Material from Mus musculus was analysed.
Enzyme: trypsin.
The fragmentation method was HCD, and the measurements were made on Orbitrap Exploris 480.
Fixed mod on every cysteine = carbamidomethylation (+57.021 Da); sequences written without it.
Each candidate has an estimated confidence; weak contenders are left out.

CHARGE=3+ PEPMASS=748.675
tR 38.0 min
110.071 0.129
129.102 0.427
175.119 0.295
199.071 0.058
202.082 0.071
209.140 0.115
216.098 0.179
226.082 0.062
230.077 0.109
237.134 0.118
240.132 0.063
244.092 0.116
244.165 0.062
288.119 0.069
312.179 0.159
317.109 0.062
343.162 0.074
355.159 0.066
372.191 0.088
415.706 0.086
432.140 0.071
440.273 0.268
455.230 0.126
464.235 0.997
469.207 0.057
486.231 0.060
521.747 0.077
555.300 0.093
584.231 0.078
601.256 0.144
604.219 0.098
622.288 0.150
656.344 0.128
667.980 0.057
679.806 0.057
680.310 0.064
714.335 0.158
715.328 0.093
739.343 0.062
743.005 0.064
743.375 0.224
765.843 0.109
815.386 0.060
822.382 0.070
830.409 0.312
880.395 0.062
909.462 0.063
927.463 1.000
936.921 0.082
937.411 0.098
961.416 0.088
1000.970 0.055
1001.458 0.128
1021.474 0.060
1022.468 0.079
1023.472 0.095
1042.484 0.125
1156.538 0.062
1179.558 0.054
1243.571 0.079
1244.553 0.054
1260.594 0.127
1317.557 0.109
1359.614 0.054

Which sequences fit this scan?
NEKNDITADSNDPSSTDKHR, 99%

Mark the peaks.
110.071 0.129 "imm. H"
129.102 0.427 "unknown"
175.119 0.295 "y1+"
199.071 0.058 "unknown"
202.082 0.071 "SN internal"
209.140 0.115 "unknown"
216.098 0.179 "a2+"
226.082 0.062 "b2-H2O+"
230.077 0.109 "ND internal"
237.134 0.118 "unknown"
240.132 0.063 "unknown"
244.092 0.116 "b2+"
244.165 0.062 "unknown"
288.119 0.069 "TAD internal"
312.179 0.159 "y2+"
317.109 0.062 "DSN internal"
343.162 0.074 "NDI internal"
355.159 0.066 "b3-NH3+"
372.191 0.088 "b3+"
415.706 0.086 "y7++"
432.140 0.071 "unknown"
440.273 0.268 "y3+"
455.230 0.126 "y8-H2O++"
464.235 0.997 "y8++"
469.207 0.057 "b4-NH3+"
486.231 0.060 "b4+"
521.747 0.077 "y9++"
555.300 0.093 "y4+"
584.231 0.078 "b5-NH3+"
601.256 0.144 "b5+"
604.219 0.098 "unknown"
622.288 0.150 "y11++"
656.344 0.128 "y5+"
667.980 0.057 "unknown"
679.806 0.057 "y12++"
680.310 0.064 "y12++ M+1"
714.335 0.158 "b6+"
715.328 0.093 "y13++"
739.343 0.062 "unknown"
743.005 0.064 "p-NH3+++"
743.375 0.224 "y6+"
765.843 0.109 "y14++"
815.386 0.060 "b7+"
822.382 0.070 "y15++"
830.409 0.312 "y7+"
880.395 0.062 "unknown"
909.462 0.063 "y8-H2O+"
927.463 1.000 "y8+"
936.921 0.082 "y17++"
937.411 0.098 "unknown"
961.416 0.088 "unknown"
1000.970 0.055 "y18++"
1001.458 0.128 "b9+"
1021.474 0.060 "unknown"
1022.468 0.079 "unknown"
1023.472 0.095 "unknown"
1042.484 0.125 "y9+"
1156.538 0.062 "y10+"
1179.558 0.054 "unknown"
1243.571 0.079 "y11+"
1244.553 0.054 "unknown"
1260.594 0.127 "unknown"
1317.557 0.109 "b12+"
1359.614 0.054 "unknown"

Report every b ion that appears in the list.
b2, b3, b4, b5, b6, b7, b9 and b12.

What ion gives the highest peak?
m/z 927.463 is identified as y8+, representing the last 8 residues (PSSTDKHR), charge 1+.

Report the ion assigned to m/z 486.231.
The annotation at m/z 486.231 is b4+, which stands for the first 4 residues (NEKN), charge 1+.

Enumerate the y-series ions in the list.
y1, y2, y3, y4, y5, y6, y7, y8, y9, y10, y11, y12, y13, y14, y15, y17 and y18.